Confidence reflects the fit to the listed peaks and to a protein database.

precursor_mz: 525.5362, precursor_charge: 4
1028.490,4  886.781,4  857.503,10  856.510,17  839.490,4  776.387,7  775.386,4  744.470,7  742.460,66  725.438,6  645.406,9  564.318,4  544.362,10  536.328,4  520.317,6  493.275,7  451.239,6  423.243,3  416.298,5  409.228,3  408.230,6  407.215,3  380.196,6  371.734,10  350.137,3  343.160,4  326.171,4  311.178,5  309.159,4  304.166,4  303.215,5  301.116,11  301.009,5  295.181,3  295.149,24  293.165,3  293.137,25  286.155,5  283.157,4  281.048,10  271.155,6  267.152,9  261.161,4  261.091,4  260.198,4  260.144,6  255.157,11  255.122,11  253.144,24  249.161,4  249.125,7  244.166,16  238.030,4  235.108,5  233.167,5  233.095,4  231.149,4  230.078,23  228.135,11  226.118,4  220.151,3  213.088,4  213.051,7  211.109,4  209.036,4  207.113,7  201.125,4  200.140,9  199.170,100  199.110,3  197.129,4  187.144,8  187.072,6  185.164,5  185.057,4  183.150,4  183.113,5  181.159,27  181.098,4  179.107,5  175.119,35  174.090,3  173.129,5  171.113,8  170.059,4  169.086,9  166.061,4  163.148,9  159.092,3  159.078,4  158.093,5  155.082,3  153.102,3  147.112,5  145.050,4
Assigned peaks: {"y1 +R": 175.119, "y2 +K": 303.215, "y3 +L": 416.298, "y4 +Q": 544.362, "y5 +T": 645.406, "y6 +P": 742.460, "y6 2+": 371.734, "y7 +N": 856.510, "b2 +MK": 260.144, "b3 +F": 407.215, "b7 2+": 451.239, "y1-NH3": 158.093, "y3-NH3 2+": 200.140, "y6-NH3": 725.438, "int ADN": 301.116, "int DNL": 343.160, "int YAD": 350.137, "int FFL": 408.230, "int KFF": 423.243, "int KFFL": 536.328}
Call: MKFFLYADNLNPTQLKR
Est. probability: 0.99
Molecular formula: C97H151N25O25S
Calculated mass: 2098.1034 Da
Mass error: +5.9 ppm
Cleavages seen: 10 of 16
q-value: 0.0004
Order not fixed by the main ion series: M1-K2, F4-A7, D8-L10

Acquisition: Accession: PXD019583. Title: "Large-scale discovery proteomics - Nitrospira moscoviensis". The biological material was derived from Nitrospira moscoviensis. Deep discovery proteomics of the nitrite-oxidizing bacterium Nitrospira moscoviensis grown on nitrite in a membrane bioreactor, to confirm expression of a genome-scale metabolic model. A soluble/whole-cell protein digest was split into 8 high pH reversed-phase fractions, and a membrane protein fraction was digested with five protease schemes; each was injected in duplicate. Sample conditions: strain: M-1; genome: NZ_CP011801.1; material: cells; medium: NOB mineral salts medium with nitrite; setting: membrane bioreactor, steady state; extract: membrane protein fraction (DDM solubilised). Proteins were cut into peptides with trypsin. MS used: Q Exactive.